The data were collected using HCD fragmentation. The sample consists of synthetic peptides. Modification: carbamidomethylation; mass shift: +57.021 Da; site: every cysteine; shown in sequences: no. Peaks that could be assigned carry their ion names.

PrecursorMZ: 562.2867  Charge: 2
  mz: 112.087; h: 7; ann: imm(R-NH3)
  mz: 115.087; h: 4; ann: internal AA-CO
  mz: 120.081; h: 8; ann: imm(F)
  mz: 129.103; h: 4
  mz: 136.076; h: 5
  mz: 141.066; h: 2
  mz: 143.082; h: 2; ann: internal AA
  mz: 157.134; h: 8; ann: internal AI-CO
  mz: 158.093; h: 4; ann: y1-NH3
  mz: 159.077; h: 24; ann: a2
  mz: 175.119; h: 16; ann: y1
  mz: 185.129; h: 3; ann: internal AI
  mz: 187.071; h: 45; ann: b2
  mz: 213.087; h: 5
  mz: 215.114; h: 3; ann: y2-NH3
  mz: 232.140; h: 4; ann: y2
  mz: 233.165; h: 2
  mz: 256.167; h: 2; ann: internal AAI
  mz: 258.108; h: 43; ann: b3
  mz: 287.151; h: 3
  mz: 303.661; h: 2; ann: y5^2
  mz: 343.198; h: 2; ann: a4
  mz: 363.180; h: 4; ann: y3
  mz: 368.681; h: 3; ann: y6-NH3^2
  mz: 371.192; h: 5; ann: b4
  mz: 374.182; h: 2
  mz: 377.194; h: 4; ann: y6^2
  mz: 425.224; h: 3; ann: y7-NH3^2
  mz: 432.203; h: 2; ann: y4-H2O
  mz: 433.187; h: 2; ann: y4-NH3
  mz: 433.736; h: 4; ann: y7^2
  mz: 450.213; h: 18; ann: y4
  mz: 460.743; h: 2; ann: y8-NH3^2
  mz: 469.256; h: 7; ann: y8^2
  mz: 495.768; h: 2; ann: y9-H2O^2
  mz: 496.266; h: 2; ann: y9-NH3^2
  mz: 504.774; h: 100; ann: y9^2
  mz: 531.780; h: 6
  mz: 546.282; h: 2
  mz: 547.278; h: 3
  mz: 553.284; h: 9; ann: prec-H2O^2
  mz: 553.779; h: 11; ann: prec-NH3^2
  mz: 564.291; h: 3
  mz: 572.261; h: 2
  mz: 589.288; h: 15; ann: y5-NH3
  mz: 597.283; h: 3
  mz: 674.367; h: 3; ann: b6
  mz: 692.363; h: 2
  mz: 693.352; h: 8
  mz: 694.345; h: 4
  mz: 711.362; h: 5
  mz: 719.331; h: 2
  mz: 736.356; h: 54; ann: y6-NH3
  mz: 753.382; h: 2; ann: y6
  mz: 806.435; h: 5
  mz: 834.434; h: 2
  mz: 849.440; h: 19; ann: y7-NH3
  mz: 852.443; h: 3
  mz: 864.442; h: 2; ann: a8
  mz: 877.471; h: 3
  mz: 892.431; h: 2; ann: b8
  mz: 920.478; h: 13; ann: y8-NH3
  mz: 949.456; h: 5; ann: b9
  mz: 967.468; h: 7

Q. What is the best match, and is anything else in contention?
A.
#1 DAAIFRSMGR, near certain